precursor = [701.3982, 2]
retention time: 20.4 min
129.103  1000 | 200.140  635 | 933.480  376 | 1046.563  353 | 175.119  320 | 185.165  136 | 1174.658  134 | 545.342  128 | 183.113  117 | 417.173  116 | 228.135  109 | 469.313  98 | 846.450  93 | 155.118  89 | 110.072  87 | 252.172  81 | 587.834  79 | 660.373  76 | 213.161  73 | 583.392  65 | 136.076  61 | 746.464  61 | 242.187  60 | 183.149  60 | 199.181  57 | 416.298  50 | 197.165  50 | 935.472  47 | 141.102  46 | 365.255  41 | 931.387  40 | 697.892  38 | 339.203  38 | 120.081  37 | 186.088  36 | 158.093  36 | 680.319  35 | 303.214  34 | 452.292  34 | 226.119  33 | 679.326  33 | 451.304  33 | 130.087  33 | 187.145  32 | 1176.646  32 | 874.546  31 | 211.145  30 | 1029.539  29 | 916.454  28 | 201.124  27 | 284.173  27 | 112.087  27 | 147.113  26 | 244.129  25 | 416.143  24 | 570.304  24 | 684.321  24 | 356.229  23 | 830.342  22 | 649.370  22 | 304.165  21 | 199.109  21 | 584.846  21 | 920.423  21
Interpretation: NIKLSWDEIKR
How sure: 99%
PTMs: none
Calculated monoisotopic mass: 1400.7776 Da
Intensity explained: 52%
What each peak is: 200.140 = a(2); 933.480 = y(7); 1046.563 = y(8); 175.119 = y(1); 1174.658 = y(9); 545.342 = y(4); 183.113 = LS-H2O internal; 228.135 = b(2); 469.313 = b(4); 846.450 = y(6); 587.834 = y(9) 2+; 660.373 = y(5); 242.187 = IK internal; 416.298 = y(3); 339.203 = b(3)-NH3; 158.093 = y(1)-NH3; 303.214 = y(2); 452.292 = b(4)-NH3; 451.304 = b(4)-H2O; 1029.539 = y(8)-NH3; 916.454 = y(7)-NH3; 201.124 = LS internal; 112.087 = imm(R-NH3); 356.229 = b(3)

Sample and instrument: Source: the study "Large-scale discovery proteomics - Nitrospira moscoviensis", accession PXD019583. This one is from Nitrospira moscoviensis. Experimental condition: strain: M-1; genome: NZ_CP011801.1; material: cells; medium: NOB mineral salts medium with nitrite; setting: membrane bioreactor, steady state; extract: membrane protein fraction (DDM solubilised). Enzymatic digestion was performed using trypsin. MS instrument: Q Exactive.